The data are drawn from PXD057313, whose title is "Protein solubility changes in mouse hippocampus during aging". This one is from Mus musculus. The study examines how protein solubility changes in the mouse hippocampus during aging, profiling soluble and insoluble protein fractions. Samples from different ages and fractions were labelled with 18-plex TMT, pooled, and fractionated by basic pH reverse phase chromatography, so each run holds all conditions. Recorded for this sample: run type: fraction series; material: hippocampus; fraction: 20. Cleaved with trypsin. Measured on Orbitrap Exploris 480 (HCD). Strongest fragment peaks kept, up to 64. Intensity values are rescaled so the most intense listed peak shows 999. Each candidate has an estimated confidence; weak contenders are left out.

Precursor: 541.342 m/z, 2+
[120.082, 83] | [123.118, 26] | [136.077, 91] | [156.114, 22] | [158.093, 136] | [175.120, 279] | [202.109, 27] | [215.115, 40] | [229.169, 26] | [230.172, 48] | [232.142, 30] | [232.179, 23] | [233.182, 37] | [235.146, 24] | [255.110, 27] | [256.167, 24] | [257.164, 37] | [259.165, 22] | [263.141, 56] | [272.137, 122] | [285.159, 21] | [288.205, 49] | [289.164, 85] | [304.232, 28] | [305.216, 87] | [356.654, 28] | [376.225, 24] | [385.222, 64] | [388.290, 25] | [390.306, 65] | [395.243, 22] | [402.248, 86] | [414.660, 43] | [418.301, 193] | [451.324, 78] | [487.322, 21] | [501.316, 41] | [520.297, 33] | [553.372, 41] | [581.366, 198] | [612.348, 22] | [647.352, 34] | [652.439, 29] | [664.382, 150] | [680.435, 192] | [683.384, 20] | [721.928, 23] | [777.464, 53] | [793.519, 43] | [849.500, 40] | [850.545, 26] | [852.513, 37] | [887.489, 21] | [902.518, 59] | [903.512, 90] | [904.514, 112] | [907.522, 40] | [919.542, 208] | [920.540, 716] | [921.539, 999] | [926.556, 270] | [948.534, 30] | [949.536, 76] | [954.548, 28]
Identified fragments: 175.120: y1 +R, 232.142: y2 +G, 289.164: y3 +G, 402.248: y4 +L, 501.316: y5 +V, 664.382: y6 +Y, 418.301: b1 +(+304.21)-I, 581.366: b2 +Y, 680.435: b3 +V, 793.519: b4 +L, 850.545: b5 +G, 158.093: y1-17, 215.115: y2-17, 272.137: y3-17, 385.222: y4-17, 647.352: y6-17, 390.306: a1, 553.372: a2, 652.439: a3, 376.225: internal-YVL, 136.077: immonium Y, 305.216: tag ion
Interpretation: (+304.21)-IYVLGGR
Assignment confidence: 50%
Alternatives: (+304.21)-LYVIGGR, 50%